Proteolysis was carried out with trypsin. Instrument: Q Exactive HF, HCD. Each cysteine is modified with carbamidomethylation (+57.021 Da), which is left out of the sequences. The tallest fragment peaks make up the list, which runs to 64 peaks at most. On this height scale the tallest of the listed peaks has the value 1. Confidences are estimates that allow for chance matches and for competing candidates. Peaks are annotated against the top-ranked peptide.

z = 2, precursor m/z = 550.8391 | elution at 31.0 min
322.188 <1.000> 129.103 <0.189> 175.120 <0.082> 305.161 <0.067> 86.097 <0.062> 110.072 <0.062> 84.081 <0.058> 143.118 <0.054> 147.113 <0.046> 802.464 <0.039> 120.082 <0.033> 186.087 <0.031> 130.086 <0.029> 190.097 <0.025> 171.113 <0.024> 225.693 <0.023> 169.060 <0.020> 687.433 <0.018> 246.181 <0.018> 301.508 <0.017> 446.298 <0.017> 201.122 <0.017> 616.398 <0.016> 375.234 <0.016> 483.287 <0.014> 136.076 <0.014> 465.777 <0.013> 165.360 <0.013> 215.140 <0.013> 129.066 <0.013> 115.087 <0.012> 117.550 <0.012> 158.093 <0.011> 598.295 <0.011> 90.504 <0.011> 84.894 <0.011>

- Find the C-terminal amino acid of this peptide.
  Lysine [K].

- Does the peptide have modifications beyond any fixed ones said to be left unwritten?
  Negative.

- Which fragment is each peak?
  84.081 imm. K-17, 86.097 imm. L/I, 129.103 y1-18, 130.086 y1-17, 143.118 a2, 147.113 y1, 171.113 b2, 246.181 y2, 446.298 y4, 465.777 y9(2+), 616.398 y6, 687.433 y7, 802.464 y8

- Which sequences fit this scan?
  GLKDAGITVVK, probability 99%

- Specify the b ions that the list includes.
  b2.